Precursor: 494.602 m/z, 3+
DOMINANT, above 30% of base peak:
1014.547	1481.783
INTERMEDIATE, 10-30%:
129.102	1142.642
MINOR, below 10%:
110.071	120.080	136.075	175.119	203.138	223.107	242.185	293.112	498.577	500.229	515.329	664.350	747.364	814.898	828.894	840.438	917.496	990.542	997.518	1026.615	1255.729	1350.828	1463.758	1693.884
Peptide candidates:
  (-17.03)-QDIKPMRDQIVR, secure
Modifications: cyclisation to pyroglutamate on the N-terminus | Chemical formula: C63H108N20O19S | Calculated monoisotopic mass: 1480.7820 Da | Matched intensity: 76% | Backbone bonds with an ion: 6 of 11 | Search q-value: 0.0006 | Protein match: Ras-related protein Rap-2c (RAP2C, Q08DI5) | Location: 91-102 | Organism: Bos taurus | Neutral mass: 1480.784 Da
Peaks accounted for: 175.119: y1 | 242.185: internal-IK | 500.229: internal-PMRD | 515.329: y4 | 917.496: y7 | 997.518: y8-NH3 | 1014.547: y8 | 1142.642: y9 | 1255.729: y10 | 1481.783: p

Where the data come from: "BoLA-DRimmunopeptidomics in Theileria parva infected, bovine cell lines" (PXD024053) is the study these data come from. Sample origin: Bos taurus. No protease step here; the peptides were measured undigested.